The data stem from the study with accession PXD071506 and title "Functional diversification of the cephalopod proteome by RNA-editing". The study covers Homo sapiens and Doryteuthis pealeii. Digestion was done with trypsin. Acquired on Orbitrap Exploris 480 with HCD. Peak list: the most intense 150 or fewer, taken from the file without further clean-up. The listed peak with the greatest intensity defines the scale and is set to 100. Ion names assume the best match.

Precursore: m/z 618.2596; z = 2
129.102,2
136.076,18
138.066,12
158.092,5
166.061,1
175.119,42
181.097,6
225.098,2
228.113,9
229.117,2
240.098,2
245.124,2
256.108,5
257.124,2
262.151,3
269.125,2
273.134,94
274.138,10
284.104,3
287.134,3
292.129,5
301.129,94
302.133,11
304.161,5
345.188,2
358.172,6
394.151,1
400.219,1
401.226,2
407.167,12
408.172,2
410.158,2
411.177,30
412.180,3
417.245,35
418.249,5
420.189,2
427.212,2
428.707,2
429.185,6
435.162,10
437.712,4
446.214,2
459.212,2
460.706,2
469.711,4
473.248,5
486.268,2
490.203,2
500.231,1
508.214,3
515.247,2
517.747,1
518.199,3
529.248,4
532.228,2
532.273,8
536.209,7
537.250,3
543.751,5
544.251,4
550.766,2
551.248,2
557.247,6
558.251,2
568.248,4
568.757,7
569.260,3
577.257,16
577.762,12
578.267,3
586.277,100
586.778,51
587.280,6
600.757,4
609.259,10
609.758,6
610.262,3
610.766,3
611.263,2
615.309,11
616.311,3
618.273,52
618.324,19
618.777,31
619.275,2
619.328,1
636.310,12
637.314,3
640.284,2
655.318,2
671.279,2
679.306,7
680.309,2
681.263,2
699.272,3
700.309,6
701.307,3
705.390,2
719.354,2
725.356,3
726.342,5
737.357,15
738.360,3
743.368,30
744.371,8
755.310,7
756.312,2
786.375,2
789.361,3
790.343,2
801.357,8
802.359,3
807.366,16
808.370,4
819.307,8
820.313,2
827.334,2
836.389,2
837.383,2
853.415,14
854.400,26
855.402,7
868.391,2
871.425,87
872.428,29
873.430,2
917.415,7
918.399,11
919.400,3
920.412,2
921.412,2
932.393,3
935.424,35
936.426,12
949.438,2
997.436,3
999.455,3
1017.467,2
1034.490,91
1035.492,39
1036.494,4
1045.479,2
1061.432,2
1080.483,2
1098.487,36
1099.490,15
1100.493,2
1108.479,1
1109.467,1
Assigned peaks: 175.119 (y1), 262.151 (y2), 537.250 (y4), 700.309 (y5), 801.357 (y6), 469.711 (y7 2+), 435.162 (b4), 536.209 (b5), 699.272 (b6), 827.334 (b7), 158.092 (y1-NH3), 245.124 (y2-NH3), 345.188 (y3-CH4SO), 473.248 (y4-CH4SO), 636.310 (y5-CH4SO), 737.357 (y6-CH4SO), 437.712 (y7-CH4SO 2+), 460.706 (y7-H2O 2+), 518.199 (b5-H2O), 681.263 (b6-H2O), 407.167 (a4), 508.214 (a5), 671.279 (a6), 609.259 (precursor-H2O 2+), 136.076 (immonium Y), 408.172 (a4 isotope), 609.758 (precursor-H2O 2+ isotope), 610.262 (precursor-H2O 2+ 2nd isotope), 610.766 (precursor-H2O 2+ 3rd isotope), 637.314 (y5-CH4SO isotope), 701.307 (y5 isotope), 738.360 (y6-CH4SO isotope), 802.359 (y6 isotope)
First choice: [Gln->pyro-Glu]-QADHTYQM[Oxidation]SR
Confidence: 90%
Modified residues: cyclisation to pyroglutamate on the N-terminus and oxidation on M8
Molecular formula: C50H74N16O19S
Theoretical neutral mass: 1234.5037 Da
Mass error: +0.8 ppm
Bond coverage: 7 of 9
Protein: Sec1-like protein (O62547)
Measured neutral mass: 1234.505 Da